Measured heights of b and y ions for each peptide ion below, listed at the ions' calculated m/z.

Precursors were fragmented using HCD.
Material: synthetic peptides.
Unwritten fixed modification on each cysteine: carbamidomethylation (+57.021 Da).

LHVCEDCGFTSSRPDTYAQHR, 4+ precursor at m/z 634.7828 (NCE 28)
- (175.119 0.04) y1
- (251.150 0.11) b2
- (312.178 0.02) y2
- (350.219 0.08) b3
- (377.663 0.06) b6++
- (388.196 0.02) y6++
- (440.236 0.03) y3
- (457.678 0.01) b7++
- (473.564 0.08) y12+++
- (486.189 0.02) b8++
- (494.236 0.01) y8++
- (510.249 0.05) b4
- (511.274 0.06) y4
- (522.587 0.03) y13+++
- (594.937 0.02) y15+++
- (610.247 0.03) b10++
- (615.802 0.09) y10++
- (639.292 0.05) b5
- (659.318 0.48) y11++
- (674.337 0.02) y5
- (709.842 1.00) y12++
- (729.637 0.02) y18+++
- (754.319 0.12) b6
- (762.660 0.02) y19+++
- (775.385 0.06) y6
- (783.376 0.23) y13++
- (811.887 0.36) y14++
- (881.370 0.02) b15++
- (891.902 0.06) y15++
- (914.349 0.05) b7
- (931.893 0.02) b16++
- (949.416 0.03) y16++
- (971.371 0.21) b8
- (987.464 0.02) y8
- (1013.937 0.03) y17++
- (1118.439 0.04) b9

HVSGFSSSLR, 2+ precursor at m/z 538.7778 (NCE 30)
- (175.119 0.05) y1
- (237.135 0.45) b2
- (324.167 0.02) b3
- (549.299 0.03) y5
- (696.367 0.02) y6
- (753.389 0.08) y7
- (840.421 1.00) y8
- (939.489 0.23) y9

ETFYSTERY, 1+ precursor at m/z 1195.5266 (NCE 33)
- (182.081 0.04) y1
- (231.098 0.29) b2
- (338.182 1.00) y2
- (378.166 0.51) b3
- (467.225 0.25) y3
- (541.229 0.23) b4
- (568.273 0.19) y4
- (628.261 0.11) b5
- (655.305 0.20) y5
- (818.368 0.20) y6
- (965.436 0.15) y7
- (1014.453 0.90) b8
- (1066.484 0.82) y8

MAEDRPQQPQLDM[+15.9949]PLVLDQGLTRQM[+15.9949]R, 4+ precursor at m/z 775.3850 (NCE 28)
- (175.119 0.06) y1
- (203.085 0.22) b2
- (332.127 0.04) b3
- (478.716 0.31) b8++
- (503.267 0.35) y8++
- (514.952 0.10) y13+++
- (527.243 0.06) b9++
- (560.780 0.04) y9++
- (563.964 0.04) y14+++
- (591.272 0.16) b10++
- (603.255 0.16) b5
- (617.322 0.12) y10++
- (647.814 0.12) b11++
- (666.856 0.18) y11++
- (705.328 0.10) b12++
- (715.038 0.39) y18+++
- (723.398 0.08) y12++
- (771.925 1.00) y13++
- (778.845 0.04) b13++
- (828.367 0.29) b7
- (845.442 0.22) y14++
- (902.956 0.25) y15++
- (923.137 0.08) y23+++
- (956.425 0.86) b8
- (959.498 0.29) y16++
- (966.152 0.22) y24+++
- (989.831 0.20) y25+++
- (1005.526 0.04) y8
- (1023.527 0.10) y17++
- (1053.478 0.06) b9
- (1072.054 0.29) y18++
- (1181.537 0.14) b10
- (1294.621 0.06) b11
- (1409.648 0.06) b12

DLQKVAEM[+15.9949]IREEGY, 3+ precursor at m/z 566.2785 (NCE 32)
- (182.081 1.00) y1
- (229.118 0.41) b2
- (239.103 0.49) y2
- (357.177 0.22) b3
- (368.145 0.01) y3
- (392.714 0.02) b7++
- (466.231 0.01) b8++
- (485.272 0.09) b4
- (584.340 0.22) b5
- (600.824 0.09) b10++
- (653.289 0.35) y5
- (655.377 0.13) b6
- (665.345 0.09) b11++
- (670.829 0.32) y11++
- (729.867 0.24) b12++
- (734.859 0.25) y12++
- (758.377 0.49) b13++
- (766.373 0.32) y6
- (784.420 0.11) b7
- (913.408 0.13) y7
- (931.455 0.03) b8
- (1042.451 0.06) y8
- (1113.488 0.14) y9
- (1212.557 0.10) y10

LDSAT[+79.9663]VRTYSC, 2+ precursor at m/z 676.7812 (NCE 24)
- (179.048 1.00) y1
- (229.118 0.71) b2
- (266.081 0.61) y2
- (316.150 0.28) b3
- (387.187 0.12) b4
- (429.144 0.08) y3
- (562.726 0.29) y9++
- (966.375 0.90) y7
- (1037.412 0.33) y8
- (1087.482 0.13) b9
- (1124.444 0.64) y9
- (1174.514 0.46) b10
- (1239.471 0.30) y10

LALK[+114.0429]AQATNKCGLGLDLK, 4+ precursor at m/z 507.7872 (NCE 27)
- (147.113 0.20) y1
- (185.128 0.57) b2
- (260.197 0.72) y2
- (270.679 0.09) b4++
- (298.213 0.05) b3
- (306.197 0.04) b5++
- (375.224 0.10) y3
- (405.745 0.03) b7++
- (438.236 0.06) y8++
- (488.308 0.05) y4
- (502.284 0.12) y9++
- (540.350 0.07) b4
- (545.329 0.45) y5
- (559.305 0.29) y10++
- (577.645 0.27) y15+++
- (609.829 0.61) y11++
- (611.388 0.07) b5
- (615.340 0.95) y16+++
- (639.019 0.49) y17+++
- (645.348 1.00) y12++
- (658.413 0.07) y6
- (685.864 0.06) b12++
- (709.377 0.23) y13++
- (715.435 0.18) y7
- (744.896 0.58) y14++
- (865.965 0.23) y15++
- (875.466 0.25) y8
- (1003.560 0.06) y9